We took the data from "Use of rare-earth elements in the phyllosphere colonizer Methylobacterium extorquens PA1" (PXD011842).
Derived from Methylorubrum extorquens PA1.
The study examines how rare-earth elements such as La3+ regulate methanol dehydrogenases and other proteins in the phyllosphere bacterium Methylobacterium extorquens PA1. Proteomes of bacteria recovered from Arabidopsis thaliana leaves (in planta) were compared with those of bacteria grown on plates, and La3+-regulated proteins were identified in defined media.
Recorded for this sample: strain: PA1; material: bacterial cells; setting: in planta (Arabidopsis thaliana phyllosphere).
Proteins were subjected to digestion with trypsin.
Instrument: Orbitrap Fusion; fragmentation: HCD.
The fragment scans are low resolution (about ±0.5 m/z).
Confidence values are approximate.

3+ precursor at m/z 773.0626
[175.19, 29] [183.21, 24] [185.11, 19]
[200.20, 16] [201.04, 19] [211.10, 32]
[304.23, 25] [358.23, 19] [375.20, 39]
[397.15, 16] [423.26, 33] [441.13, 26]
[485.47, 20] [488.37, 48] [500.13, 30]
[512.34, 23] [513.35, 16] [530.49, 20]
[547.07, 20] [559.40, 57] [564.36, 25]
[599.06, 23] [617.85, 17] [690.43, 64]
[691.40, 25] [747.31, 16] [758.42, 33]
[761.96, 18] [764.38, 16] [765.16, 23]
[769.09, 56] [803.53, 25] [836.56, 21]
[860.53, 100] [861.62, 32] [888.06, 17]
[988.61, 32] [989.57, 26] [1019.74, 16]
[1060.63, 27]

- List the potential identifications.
  - EVETASANLTELAQGLMALAER: 0.99

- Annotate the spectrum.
  175.19 -> y1; 211.10 -> b2-H2O; 304.23 -> y2; 358.23 -> b3; 375.20 -> y3; 488.37 -> y4; 512.34 -> b5-H2O; 530.49 -> y10(2+) or b5; 559.40 -> y5; 564.36 -> b11-H2O(2+); 690.43 -> y6; 691.40 -> y6+i; 803.53 -> y7; 860.53 -> y8; 861.62 -> y8+i; 988.61 -> y9; 989.57 -> y9+i

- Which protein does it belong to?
  Methyl-accepting chemotaxis protein (KEC54_15885, A0A2N9AQD0), residues 558 to 579.

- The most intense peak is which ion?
  The peak at m/z 860.53 is y8: the last 8 residues (GLMALAER), charge 1+.